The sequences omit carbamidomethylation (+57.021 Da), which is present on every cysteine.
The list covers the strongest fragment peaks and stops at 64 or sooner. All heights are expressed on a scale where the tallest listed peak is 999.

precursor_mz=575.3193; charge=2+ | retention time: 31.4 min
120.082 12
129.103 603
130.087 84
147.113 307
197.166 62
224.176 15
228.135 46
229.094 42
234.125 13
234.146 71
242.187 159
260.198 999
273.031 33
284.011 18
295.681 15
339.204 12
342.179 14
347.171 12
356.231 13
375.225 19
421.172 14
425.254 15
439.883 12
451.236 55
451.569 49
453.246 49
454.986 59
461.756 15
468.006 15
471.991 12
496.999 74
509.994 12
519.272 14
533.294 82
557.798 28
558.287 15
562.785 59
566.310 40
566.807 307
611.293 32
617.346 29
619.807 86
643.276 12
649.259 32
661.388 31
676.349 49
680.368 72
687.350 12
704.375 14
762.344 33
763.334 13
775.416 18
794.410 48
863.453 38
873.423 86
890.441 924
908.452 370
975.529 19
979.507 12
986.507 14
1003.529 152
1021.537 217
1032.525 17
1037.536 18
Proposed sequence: KINNFSADIK - 0.99
Elemental formula: C51H84N14O16
Precursor error: +4.4 ppm
Matched intensity: 82%
Measured neutral mass: 1148.624 Da
Peak identities: F immonium = 120.082; y(1)-H2O = 129.103; y(1)-NH3 = 130.087; y(1) = 147.113; b(2)-H2O = 224.176; int IN = 228.135; int NN = 229.094; b(2) = 242.187; y(2) = 260.198; b(3)-NH3 = 339.204; int INN = 342.179; b(3) = 356.231; y(3) = 375.225; int FSAD = 421.172; b(4)-NH3 = 453.246; y(5) = 533.294; precursor-H2O++ = 566.310; precursor-NH3++ = 566.807; b(5) = 617.346; y(6) = 680.368; b(6)-NH3 = 687.350; b(6) = 704.375; b(7) = 775.416; y(7) = 794.410; b(8)-NH3 = 873.423; b(8) = 890.441; y(8) = 908.452; a(9) = 975.529; b(9)-NH3 = 986.507; b(9) = 1003.529; y(9) = 1021.537

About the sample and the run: Sample: Homo sapiens. These are HCD spectra.